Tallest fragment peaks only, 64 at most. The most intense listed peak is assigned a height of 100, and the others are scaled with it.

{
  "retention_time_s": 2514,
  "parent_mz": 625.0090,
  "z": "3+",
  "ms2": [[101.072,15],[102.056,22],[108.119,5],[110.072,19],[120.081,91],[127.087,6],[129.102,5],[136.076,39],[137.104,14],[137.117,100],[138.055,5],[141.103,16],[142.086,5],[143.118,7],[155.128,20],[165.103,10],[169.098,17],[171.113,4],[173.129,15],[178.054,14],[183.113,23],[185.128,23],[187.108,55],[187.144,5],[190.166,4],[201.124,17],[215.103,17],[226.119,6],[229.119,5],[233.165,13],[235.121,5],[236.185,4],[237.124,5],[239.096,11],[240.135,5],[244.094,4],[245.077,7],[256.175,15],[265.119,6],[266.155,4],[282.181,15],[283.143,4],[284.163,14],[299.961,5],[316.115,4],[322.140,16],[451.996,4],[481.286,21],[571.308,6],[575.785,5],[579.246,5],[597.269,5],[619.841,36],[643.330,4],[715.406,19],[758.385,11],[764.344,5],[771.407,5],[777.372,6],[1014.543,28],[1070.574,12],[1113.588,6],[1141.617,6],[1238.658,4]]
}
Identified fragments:
y1: 155.128
y2: 256.175
y4: 481.286
y6: 715.406
y10: 1070.574
y11: 1141.617
y11^2: 571.308
y12: 1238.658
y12^2: 619.841
b2: 201.124
y1-H2O: 137.117
b2-H2O: 183.113
b3-H2O: 284.163
a2: 173.129
internal PAG: 226.119
internal LPA: 282.181
internal PAGG: 283.143
internal TYG: 322.140
imm(Q): 101.072
imm(H): 110.072
imm(Y): 136.076
Proposed sequence: ISTYGLPAGGIQPHPQTK(+8.01) 0.90
PTMs: a heavy SILAC label on K18; Molecular formula: C78[13C]6H133N21[15N]2O25; Monoisotopic mass: 1871.9985 Da; Error: +3.6 ppm; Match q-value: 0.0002; Protein: CD2-associated protein (CD2AP, Q9Y5K6); Residues whose order the peaks leave open: I1-S2, T3-L6, G9-Q12, P13-H14, P15-Q16

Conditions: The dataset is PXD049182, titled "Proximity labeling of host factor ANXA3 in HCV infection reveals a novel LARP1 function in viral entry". The study looks for host proteins near annexin A3 (ANXA3) in hepatitis C virus-infected hepatoma cells, using BioID2 proximity labeling with SILAC quantification. ANXA3-BioID2 or BioID2-only cells, HCV-infected or uninfected, were biotin-labeled. Experimental condition: organism: Homo sapiens; hepatitis C virus; strain: Huh7.5; material: cell lysate streptavidin pull-down; extract: biotinylated proteins, streptavidin enrichment, in-gel trypsin digest. Proteins were digested with trypsin. Fragment spectra were generated by HCD and measured on Q Exactive.